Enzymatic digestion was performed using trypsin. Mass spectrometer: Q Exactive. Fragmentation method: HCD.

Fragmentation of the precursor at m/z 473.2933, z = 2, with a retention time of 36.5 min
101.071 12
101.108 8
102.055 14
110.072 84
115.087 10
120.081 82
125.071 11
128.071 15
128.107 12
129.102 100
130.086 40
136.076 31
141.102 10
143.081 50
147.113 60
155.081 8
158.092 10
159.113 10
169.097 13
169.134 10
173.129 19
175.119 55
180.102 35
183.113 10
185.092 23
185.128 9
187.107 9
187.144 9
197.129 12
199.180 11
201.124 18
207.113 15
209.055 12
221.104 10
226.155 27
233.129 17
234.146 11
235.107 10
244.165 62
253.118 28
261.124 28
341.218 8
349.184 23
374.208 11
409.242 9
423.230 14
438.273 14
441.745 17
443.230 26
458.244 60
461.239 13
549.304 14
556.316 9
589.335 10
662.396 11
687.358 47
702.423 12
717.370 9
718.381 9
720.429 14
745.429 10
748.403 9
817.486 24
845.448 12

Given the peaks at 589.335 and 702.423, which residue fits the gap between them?
Here the gap is 113.088, a match for leucine or isoleucine (L/I) with its residue mass of 113.084.

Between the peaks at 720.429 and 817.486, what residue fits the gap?
Gap of 97.057 observed, consistent with residue mass 97.053 for proline (P).

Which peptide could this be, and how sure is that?
KPYISLPK (highly likely, 95%)

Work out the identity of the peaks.
101.108 -> a1, 129.102 -> y1-18, 130.086 -> y1-17, 136.076 -> imm(Y), 147.113 -> y1, 226.155 -> b2, 244.165 -> y2, 374.208 -> internal-PYI, 409.242 -> y7^2, 461.239 -> internal-PYIS, 589.335 -> b5, 702.423 -> b6, 720.429 -> y6, 817.486 -> y7

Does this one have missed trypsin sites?
None.

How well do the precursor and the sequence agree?
That is an error of +2.7 ppm, since the calculated m/z is 473.2920.

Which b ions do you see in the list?
b2, b5 and b6.

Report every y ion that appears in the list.
y1, y2, y6 and y7.